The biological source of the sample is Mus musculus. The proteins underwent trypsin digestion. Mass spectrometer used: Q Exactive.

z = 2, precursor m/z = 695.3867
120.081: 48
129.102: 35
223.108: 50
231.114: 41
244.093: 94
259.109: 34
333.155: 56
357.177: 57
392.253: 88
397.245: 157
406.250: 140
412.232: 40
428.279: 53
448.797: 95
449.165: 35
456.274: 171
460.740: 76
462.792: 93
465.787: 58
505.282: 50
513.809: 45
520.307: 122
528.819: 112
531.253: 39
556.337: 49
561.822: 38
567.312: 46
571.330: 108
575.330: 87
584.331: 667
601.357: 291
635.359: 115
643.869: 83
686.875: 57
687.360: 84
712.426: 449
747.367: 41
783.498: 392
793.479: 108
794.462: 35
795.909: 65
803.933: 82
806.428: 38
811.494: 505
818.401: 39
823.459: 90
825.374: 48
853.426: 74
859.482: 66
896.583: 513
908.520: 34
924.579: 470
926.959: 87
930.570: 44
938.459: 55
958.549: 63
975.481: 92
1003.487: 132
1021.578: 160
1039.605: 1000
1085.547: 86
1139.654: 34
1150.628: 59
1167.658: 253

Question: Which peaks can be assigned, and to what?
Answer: 223.108 y(2) | 456.274 b(3) | 584.331 b(4) | 712.426 b(5) | 811.494 b(6) | 406.250 b(6)++ | 924.579 b(7) | 462.792 b(7)++ | 1039.605 b(8) | 520.307 b(8)++ | 1167.658 b(9) | 333.155 y(3)-H2O | 449.165 y(4)-NH3 | 793.479 b(6)-H2O | 794.462 b(6)-NH3 | 397.245 b(6)-H2O++ | 1150.628 b(9)-NH3 | 575.330 b(9)-H2O++ | 428.279 a(3) | 556.337 a(4) | 783.498 a(6) | 896.583 a(7) | 686.875 parent-NH3++ | 244.093 int DQ | 357.177 int IDQ | 120.081 imm(F)

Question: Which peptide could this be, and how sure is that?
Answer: RWIQKVIDQFG
Probability correct: 99%

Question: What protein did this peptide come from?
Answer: Prothrombin (F2, P19221), residues 608 to 618.

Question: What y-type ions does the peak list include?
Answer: y2.

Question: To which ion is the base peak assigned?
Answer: m/z: 1039.605 | Ion: b(8) | Description: the first 8 residues (RWIQKVID), charge 1+

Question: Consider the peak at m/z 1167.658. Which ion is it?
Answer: The peak at m/z 1167.658 is b(9): the first 9 residues (RWIQKVIDQ), charge 1+.